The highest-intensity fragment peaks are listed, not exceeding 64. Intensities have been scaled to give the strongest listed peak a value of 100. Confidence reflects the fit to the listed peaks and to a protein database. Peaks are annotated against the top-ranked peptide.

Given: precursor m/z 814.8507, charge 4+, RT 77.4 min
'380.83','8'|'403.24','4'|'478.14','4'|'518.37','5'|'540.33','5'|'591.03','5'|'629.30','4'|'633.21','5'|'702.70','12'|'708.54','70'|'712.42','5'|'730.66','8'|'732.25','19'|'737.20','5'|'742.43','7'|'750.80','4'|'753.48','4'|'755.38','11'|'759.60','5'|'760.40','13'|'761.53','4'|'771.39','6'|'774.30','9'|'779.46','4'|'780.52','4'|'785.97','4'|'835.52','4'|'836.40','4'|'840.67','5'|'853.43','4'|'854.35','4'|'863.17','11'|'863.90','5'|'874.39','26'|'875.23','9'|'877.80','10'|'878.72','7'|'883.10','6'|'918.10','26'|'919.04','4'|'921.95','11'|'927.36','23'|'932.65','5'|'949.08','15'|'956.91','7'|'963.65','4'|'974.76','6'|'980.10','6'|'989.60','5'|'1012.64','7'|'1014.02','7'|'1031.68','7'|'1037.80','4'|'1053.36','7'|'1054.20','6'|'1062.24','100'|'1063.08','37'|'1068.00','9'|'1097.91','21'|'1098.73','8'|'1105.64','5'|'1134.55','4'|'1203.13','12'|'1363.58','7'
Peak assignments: 1062.24 is y17^2, 708.54 is y17^3, 927.36 is y23^3, 1097.91 is y18^2, 732.25 is y18^3, 949.08 is y15^2, 760.40 is y6, 863.17 is y13^2, 380.83 is y6^2, 591.03 is b5-H2O, 540.33 is y4, 1134.55 is b10, 478.14 is b4, 403.24 is y3, 761.53 is y6+i
Ranking:
1) FGSWMT[Formyl]DPLAPEGDNRVWYMDGYHNNR - 0.55
2) FGS[Formyl]WMTDPLAPEGDNRVWYMDGYHNNR - 0.20
3) [Formyl]-FGSWMTDPLAPEGDNRVWYMDGYHNNR - 0.05
4) another sequence or form - 0.20
The fragments leave the site open.

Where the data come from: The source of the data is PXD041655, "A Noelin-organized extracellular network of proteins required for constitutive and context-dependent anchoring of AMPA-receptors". The study's record names Mus musculus and Rattus norvegicus. Experimental condition: method: Orbitrap Elite, nanoLC-MS/MS, CID top-10, positive; genotype: wild type; treatment: affinity purification with anti-His-tag antibody. The sample was digested using trypsin. Fragment ions were generated by CID. Fragment tolerance: 0.5 m/z.